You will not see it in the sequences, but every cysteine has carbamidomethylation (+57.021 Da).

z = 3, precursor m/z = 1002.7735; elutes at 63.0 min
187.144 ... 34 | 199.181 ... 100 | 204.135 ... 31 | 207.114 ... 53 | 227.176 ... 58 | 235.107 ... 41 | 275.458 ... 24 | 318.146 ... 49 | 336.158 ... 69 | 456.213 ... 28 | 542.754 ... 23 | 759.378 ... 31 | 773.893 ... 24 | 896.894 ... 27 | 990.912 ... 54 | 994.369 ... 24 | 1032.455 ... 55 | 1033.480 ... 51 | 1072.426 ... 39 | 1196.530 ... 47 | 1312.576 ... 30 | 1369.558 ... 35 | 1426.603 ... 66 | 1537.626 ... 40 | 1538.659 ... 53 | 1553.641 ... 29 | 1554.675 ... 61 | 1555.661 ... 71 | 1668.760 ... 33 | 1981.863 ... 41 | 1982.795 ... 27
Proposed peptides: {"ILETGTTFYPEDNGVW[Trp->Kynurenin]QM[Oxidation]ADFDHDGK": 0.35}
Fragment annotation:
- 204.135: y2
- 456.213: y4
- 1369.558: y11
- 990.912: y17(2+)
- 1072.426: y18(2+)
- 227.176: b2
- 199.181: a2

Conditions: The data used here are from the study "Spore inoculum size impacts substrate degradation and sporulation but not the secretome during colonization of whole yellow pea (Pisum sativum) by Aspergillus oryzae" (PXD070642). Species in the dataset: Lathyrus oleraceus and Aspergillus oryzae RIB40. Protein digestion was performed with trypsin. The instrument used was Orbitrap Exploris 480.